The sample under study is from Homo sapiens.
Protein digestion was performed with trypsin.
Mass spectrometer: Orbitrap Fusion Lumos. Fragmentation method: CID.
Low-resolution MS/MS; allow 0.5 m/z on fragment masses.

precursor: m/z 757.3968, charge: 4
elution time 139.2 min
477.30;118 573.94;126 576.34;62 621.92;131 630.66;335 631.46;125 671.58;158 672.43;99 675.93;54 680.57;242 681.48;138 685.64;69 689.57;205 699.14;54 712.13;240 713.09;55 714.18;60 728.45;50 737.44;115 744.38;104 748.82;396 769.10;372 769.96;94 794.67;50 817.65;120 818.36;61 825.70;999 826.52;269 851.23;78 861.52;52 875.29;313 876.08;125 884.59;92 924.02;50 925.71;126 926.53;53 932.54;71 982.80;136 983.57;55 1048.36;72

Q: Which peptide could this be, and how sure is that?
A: EENK[TMT6plex]SDMNTVLNYIFSHAQVTK[TMT6plex] (almost certain)

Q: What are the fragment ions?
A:
m/z 477.30: y2+
m/z 573.94: y8++
m/z 576.34: y3+
m/z 630.66: y9++
m/z 689.57: b10++
m/z 712.13: y10++
m/z 769.10: y11++
m/z 825.70: y12++
m/z 875.29: y13++
m/z 884.59: b13++ or b21+++
m/z 925.71: y14++
m/z 932.54: b6+
m/z 982.80: y15++
m/z 1048.36: y16++